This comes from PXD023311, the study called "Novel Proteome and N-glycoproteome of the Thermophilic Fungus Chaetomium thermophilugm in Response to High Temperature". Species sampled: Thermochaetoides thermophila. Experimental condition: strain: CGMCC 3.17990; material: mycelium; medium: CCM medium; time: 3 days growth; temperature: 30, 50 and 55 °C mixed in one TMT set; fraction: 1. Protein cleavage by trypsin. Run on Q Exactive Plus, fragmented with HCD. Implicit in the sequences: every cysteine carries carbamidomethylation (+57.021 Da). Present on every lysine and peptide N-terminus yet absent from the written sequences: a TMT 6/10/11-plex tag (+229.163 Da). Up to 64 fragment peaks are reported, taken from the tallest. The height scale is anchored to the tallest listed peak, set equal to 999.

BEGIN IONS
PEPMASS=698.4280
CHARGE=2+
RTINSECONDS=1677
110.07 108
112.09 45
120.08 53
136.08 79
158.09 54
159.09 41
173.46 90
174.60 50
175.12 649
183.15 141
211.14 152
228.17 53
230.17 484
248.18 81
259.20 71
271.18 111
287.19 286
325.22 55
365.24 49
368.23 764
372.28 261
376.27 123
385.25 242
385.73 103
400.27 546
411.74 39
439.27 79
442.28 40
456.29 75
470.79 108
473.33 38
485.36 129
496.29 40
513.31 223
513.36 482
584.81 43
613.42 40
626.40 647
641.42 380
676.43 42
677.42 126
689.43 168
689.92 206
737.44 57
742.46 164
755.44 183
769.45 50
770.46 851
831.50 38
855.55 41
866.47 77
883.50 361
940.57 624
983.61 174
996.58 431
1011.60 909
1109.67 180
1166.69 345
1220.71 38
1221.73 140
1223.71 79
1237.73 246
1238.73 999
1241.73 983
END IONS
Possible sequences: {"IQAVEIAGIPR": "toss-up, 60%", "IQAVIEAGIPR": "long shot, 5%", "IQAVIEAGPIR": "long shot, 5%"}
Observed mass: 1394.841 Da
Labelled peaks (top candidate): 112.09 (imm R-NH3) | 158.09 (y1-NH3) | 175.12 (y1) | 230.17 (cleaved tag) | 368.23 (y3-NH3) | 385.25 (y3) | 442.28 (y4) | 496.29 (y5-NH3) | 513.31 (y5) | 613.42 (a4) | 626.40 (y6) | 641.42 (b4) | 689.43 (precursor-H2O++) | 689.92 (precursor-NH3++) | 742.46 (a5) | 755.44 (y7) | 770.46 (b5) | 983.61 (a8) | 1011.60 (b8)